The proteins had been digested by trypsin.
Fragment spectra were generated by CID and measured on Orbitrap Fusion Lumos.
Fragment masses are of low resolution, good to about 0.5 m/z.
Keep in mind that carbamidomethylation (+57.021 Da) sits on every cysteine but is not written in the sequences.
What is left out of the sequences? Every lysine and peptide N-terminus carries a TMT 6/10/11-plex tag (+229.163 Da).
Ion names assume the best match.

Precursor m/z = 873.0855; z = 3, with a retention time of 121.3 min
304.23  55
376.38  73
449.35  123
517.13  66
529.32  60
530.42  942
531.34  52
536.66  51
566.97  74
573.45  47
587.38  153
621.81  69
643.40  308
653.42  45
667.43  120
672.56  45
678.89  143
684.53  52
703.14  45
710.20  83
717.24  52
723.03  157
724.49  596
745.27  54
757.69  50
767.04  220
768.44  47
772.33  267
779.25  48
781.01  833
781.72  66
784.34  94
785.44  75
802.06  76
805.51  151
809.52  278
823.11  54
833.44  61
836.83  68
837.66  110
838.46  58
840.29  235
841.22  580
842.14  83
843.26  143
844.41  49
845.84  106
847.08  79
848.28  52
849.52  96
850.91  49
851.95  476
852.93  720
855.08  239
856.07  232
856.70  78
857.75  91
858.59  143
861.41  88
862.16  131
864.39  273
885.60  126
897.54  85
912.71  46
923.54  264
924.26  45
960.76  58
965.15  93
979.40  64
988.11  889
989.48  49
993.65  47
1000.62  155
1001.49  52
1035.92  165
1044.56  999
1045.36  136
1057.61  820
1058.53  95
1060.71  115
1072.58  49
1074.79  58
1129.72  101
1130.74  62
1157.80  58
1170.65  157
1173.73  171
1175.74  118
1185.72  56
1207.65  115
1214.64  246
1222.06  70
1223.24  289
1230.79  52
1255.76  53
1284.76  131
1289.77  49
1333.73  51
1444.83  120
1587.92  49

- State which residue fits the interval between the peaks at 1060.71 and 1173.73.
  The observed gap, 113.02, agrees with the residue mass of leucine or isoleucine (L/I), 113.08.

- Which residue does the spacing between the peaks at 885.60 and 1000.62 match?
  The observed gap, 115.02, agrees with the residue mass of aspartate (D), 115.03.

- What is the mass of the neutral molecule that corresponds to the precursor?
  2616.235 Da; that is (m/z − 1.00728) times 3.

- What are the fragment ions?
  304.23 (y2 +ER), 530.42 (y4 +PE), 643.40 (y5 +L), 885.60 (y7 +LE), 1000.62 (y8 +D), 1057.61 (y9 +G), 529.32 (y9(2+)), 1170.65 (y10 +I), 1284.76 (y11 +N), 1444.83 (y12 +C), 723.03 (y12(2+)), 861.41 (y14(2+) +YL), 989.48 (y16(2+) +QE), 768.44 (b5), 897.54 (b6 +E), 449.35 (b6(2+)), 1060.71 (b7 +Y), 1173.73 (b8 +L), 587.38 (b8(2+)), 1333.73 (b9 +C), 667.43 (b9(2+)), 724.49 (b10(2+) +N), 781.01 (b11(2+) +I), 809.52 (b12(2+) +G), 923.54 (b14(2+) +DL), 988.11 (b15(2+) +E), 1044.56 (b16(2+) +L), 1157.80 (b18(2+) +PE), 1222.06 (b19(2+) +E), 851.95 (y14-H2O(2+)), 531.34 (y4 13C), 1001.49 (y8 13C), 1058.53 (y9 13C)

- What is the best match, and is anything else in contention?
  1. ASHDQEYLCNIGDLELPEER (confidence 99%)

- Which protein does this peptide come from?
  Regulatory solute carrier protein family 1 member 1 (RSC1A1, Q92681), residues 183 to 202.

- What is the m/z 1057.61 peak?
  At m/z 1057.61: y9, corresponding to the last 9 residues (GDLELPEER), charge 1+.

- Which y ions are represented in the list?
  y2, y4, y5, y7, y8, y9, y10, y11, y12, y14 and y16.

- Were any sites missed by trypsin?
  It has none.